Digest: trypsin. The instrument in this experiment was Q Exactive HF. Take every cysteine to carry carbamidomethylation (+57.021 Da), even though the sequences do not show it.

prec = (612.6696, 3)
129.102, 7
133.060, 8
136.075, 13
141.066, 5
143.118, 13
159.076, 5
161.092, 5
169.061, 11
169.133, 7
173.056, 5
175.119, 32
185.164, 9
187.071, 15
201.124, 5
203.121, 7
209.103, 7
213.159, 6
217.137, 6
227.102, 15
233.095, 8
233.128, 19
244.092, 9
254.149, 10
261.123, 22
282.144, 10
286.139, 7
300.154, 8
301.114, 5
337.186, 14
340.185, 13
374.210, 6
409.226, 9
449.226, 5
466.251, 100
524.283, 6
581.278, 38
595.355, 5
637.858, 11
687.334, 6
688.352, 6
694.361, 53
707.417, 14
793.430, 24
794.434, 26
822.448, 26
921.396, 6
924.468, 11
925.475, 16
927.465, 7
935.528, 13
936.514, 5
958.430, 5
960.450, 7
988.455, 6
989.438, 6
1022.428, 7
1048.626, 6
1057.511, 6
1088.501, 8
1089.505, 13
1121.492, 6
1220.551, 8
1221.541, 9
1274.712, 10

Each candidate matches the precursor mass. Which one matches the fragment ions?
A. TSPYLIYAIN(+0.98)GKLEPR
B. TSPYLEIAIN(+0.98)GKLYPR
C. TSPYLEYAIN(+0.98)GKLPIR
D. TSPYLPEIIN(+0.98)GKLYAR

Candidate D, TSPYLPEIIN(+0.98)GKLYAR. For the b and y ions, the match counts are 4 for A, 4 for B, 4 for C and 9 for D.

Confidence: 99%
Annotated peaks: 136.075 = Imm-Y; 161.092 = a2+; 175.119 = y1+; 286.139 = b3+; 409.226 = y3+; 637.858 = y11++; 707.417 = y6+; 822.448 = y7+; 935.528 = y8+; 1048.626 = y9+; 1274.712 = y11+